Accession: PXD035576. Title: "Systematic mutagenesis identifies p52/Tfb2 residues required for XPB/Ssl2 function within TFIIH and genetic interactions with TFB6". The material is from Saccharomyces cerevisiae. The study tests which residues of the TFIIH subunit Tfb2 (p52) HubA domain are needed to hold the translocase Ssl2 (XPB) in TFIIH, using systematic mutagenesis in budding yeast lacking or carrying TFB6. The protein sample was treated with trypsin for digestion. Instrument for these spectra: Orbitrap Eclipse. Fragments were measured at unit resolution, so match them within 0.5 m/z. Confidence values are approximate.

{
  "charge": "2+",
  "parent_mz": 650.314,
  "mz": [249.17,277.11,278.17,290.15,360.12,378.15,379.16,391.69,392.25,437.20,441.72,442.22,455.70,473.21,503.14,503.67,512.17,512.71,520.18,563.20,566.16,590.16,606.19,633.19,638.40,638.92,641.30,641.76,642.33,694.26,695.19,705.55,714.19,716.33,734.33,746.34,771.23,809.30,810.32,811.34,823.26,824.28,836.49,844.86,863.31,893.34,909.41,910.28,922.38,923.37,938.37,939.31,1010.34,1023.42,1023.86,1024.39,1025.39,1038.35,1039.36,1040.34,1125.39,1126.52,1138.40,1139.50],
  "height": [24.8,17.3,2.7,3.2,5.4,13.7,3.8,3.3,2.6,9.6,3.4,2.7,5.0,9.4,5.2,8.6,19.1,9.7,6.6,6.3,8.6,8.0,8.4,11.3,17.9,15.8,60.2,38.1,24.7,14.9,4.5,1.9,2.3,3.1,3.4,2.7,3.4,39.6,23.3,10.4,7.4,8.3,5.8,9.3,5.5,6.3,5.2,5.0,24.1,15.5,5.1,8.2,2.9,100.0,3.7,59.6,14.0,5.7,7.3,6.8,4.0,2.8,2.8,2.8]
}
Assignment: YLTLDQEFDR, confident
PTMs: none; Calculated monoisotopic mass: 1298.6143 Da; Intensity explained: 55%; Protein: General transcription and DNA repair factor IIH subunit TFB1 (TFB1, P32776); Location: 314-323; Precursor neutral mass: 1298.613 Da
Annotation:
1023.42 → y8
641.30 → precursor-H2O²⁺
809.30 → y6
249.17 → a2
922.38 → y7
810.32 → y6 isotope
512.17 → y8²⁺
277.11 → b2
923.37 → y7 isotope
694.26 → y5
378.15 → b3
437.20 → y3
473.21 → b4-H2O
566.16 → y4
606.19 → b5
863.31 → b7
360.12 → b3-H2O
695.19 → y5 isotope
1125.39 → b9
379.16 → b3 isotope
734.33 → b6
290.15 → y2
716.33 → b6-H2O
1010.34 → b8
1126.52 → b9 isotope